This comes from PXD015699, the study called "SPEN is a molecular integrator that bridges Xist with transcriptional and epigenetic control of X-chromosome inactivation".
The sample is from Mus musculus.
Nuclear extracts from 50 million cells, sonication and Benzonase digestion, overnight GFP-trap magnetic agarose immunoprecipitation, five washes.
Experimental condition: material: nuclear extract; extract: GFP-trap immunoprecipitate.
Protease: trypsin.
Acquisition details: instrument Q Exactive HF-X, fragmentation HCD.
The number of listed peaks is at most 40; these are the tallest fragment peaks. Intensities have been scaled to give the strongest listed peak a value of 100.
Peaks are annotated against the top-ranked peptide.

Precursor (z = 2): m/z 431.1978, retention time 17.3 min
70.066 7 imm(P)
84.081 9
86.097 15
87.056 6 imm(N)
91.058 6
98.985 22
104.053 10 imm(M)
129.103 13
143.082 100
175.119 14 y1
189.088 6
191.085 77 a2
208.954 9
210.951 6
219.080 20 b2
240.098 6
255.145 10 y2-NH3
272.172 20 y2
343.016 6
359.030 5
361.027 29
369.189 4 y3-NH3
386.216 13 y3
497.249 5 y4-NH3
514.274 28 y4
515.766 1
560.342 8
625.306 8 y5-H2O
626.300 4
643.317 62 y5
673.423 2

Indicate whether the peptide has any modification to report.
No, nothing to report.

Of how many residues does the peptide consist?
Length: 7 residues.

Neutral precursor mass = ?
Using (m/z − 1.00728) × 2, the mass is 860.381 Da.

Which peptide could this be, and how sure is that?
SMEQNPR (99%)

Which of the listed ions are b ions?
b2.